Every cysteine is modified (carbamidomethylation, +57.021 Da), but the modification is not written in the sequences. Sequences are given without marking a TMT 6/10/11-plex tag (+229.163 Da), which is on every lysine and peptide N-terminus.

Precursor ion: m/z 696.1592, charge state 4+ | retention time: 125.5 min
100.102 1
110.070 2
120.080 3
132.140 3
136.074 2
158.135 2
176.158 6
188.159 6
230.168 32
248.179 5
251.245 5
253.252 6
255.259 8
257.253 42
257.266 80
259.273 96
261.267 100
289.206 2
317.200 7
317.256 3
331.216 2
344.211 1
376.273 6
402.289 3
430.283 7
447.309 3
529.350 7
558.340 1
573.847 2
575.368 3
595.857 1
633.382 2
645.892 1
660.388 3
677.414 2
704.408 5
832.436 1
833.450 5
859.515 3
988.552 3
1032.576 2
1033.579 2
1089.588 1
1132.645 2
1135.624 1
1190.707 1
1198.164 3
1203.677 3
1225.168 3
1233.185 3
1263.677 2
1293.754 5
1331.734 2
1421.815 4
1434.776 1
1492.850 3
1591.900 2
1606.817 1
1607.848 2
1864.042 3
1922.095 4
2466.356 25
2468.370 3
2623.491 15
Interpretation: SLVMKEFQAVKEEQAK
Reliability: 0.90
Modified residues: only the fixed ones
Molecular formula: C114[13C]16H217N25[15N]4O34S
Precursor mass error: -7.4 ppm
Intensity explained: 19%
Backbone bonds with an ion: 14 of 15
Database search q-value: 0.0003
From protein: Vitellogenin (MGAL_10B083961, A0A8B6F3S5)
Protein positions: 1492-1507
Taxon: Mytilus galloprovincialis
Precursor neutral mass: 2780.608 Da
Stretches of unproven order: K5-E6
Ions assigned:
  230.168 intact tag
  317.200 b1
  529.350 b3
  430.283 b2
  376.273 y1
  833.450 y5
  704.408 y4
  1293.754 b7
  1421.815 b8
  1492.850 b9
  575.368 y3
  120.080 imm F
  402.289 a2
  1203.677 b15++
  660.388 b4
  447.309 y2
  573.847 b6++
  289.206 a1
  1190.707 y6
  558.340 y3-NH3
  595.857 y6++

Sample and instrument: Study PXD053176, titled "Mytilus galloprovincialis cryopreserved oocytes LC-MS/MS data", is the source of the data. The sample comes from Mytilus galloprovincialis. Recorded for this sample: material: oocytes; multiplexed conditions: seawater control, DMSO 1.5 M, ethylene glycol 1.5 M, each cryoprotectant with flash freezing or monitored slow freezing; fraction: 7. Digested with trypsin. For these measurements the instrument was LTQ Orbitrap Elite.